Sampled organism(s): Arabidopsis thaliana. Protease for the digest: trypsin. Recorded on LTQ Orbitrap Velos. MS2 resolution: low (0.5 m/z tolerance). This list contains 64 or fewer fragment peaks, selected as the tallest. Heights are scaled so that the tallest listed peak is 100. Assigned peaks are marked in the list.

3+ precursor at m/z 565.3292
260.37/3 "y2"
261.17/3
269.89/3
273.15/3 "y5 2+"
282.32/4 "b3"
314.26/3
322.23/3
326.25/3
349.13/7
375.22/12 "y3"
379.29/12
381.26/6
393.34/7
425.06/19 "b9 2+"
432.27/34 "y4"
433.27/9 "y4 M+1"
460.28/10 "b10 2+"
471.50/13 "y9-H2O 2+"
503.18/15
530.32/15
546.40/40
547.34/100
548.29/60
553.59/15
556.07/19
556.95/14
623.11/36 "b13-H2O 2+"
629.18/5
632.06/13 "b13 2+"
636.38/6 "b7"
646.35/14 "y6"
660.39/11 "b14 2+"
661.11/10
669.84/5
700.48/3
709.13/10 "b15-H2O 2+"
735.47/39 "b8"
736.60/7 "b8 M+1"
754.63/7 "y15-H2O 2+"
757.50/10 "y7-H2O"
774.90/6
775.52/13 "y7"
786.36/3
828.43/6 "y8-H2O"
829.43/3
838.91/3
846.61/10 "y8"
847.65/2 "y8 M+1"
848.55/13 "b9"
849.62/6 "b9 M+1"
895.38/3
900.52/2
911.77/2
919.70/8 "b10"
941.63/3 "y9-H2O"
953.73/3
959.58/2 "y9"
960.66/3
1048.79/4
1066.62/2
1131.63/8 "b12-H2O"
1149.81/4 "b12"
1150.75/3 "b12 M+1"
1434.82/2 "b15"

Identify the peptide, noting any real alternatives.
APLSGPLVIAETLGDLK 0.99

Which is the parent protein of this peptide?
PWWP domain-containing protein 1 (PDP1, F4K4D6), residues 384 to 400; it is shared, with other genes numbering 4.

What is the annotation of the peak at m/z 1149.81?
It is b12 at m/z 1149.81: the first 12 residues (APLSGPLVIAET), charge 1+.

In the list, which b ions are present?
b3, b7, b8, b9, b10, b12, b13, b14 and b15.